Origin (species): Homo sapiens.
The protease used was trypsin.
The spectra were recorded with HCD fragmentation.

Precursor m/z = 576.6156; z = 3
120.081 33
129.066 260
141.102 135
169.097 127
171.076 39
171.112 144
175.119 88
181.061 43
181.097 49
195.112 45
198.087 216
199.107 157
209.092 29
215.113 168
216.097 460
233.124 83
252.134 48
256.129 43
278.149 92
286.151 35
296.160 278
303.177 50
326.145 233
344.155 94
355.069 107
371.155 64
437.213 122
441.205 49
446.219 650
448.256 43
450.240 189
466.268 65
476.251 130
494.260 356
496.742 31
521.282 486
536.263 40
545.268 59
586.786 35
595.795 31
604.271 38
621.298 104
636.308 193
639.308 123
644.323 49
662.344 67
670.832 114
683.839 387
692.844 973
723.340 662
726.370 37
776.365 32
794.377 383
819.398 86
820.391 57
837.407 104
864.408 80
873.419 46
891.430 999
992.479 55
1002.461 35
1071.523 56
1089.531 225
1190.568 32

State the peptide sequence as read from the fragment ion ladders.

With a charge of 3+, the precursor at m/z 576.6156 amounts to 1726.825 Da as a neutral molecule.

y series, reading in from the C-terminus, initial value water plus a proton (19.018):
y1 175.119: +156.101 = R
y2 303.177: +128.058 = Q
y3 450.240: +147.063 = F
y4 521.282: +71.042 = A
y5 636.308: +115.026 = D
y6 723.340: +87.032 = S
y7 794.377: +71.037 = A
y8 891.430: +97.053 = P
y9 992.479: +101.049 = T
y10 1089.531: +97.052 = P
y11 1190.568: +101.037 = T
Subtract the last y ion from the whole peptide (MH+): 537.26 = an unassigned stretch

b series | from N-terminus | start H+ (1.007):
b? 129.066: +128.059 = a gap that could be Q, or A + G
b? 216.097: +87.031 = S
b? 344.155: +128.058 = Q
b? 441.205: +97.050 = P
b? 639.308: +198.103 = a gap that could be P + T
b? 837.407: +198.099 = a gap that could be P + T

The complement of y 1190.568 lies 97.07 from b 441.205: P

What the steps support is [128.059 Da]SQPPTPTPASDAFQR; they leave the rest open.

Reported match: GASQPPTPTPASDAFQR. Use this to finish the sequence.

GA weighs 128.059, for the gap of 128.059.
Whole peptide: calculated 1726.827 Da, measured 1726.825.

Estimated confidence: 99%
Matched peaks: y8 891.430; y13++ 692.844; y6 723.340; y8++ 446.219; y4 521.282; b3 216.097; y13-H2O++ 683.839; y7 794.377; int PPTPT 494.260; int PPT 296.160; b2 129.066; b4-H2O 326.145; y10 1089.531; b3-H2O 198.087; y5 636.308; y3 450.240; int PT 199.107; int PT-CO 171.112; int PA-CO 141.102; int PA 169.097; b7 639.308; y8-H2O++ 437.213; b9 837.407; b7-H2O 621.298; b4 344.155; int PPT-H2O 278.149; y1 175.119; b9-H2O 819.398; int PASD 371.155; y10++ 545.268; y10-H2O 1071.523; y9 992.479; y2 303.177; b5 441.205; y12++ 644.323; int PT-H2O 181.097; y8-H2O 873.419; int PP 195.112; int PAS 256.129; y10-H2O++ 536.263; y2-NH3 286.151; y11-H2O++ 586.786; imm. F 120.081; y7-H2O 776.365; y11 1190.568; y9++ 496.742; y11++ 595.795